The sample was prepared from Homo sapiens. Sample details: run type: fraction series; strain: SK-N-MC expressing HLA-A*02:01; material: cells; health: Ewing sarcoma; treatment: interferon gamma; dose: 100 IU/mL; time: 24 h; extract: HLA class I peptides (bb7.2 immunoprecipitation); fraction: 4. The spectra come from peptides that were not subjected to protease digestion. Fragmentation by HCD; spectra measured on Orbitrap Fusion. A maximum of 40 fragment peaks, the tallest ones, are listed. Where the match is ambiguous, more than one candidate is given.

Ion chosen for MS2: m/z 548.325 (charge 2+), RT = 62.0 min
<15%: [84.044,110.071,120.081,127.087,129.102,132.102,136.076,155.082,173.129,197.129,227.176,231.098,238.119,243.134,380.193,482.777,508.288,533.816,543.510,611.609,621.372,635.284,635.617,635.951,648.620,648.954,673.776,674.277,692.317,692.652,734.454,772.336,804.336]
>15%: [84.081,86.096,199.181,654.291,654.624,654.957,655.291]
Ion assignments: y1 +L 132.102, b4 508.288, b5 +L 621.372, b6 +I 734.454, b8^2 +TE 482.777, y2-H2O 243.134, internal LEH 380.193, Imm-E-H2O 84.044, Imm-K-NH3 84.081, Imm-L/I 86.096, Imm-H 110.071
Peptide: KLEHLITEL
Estimated probability: 0.99
Elemental formula: C50H86N12O15; Measured neutral mass: 1094.635 Da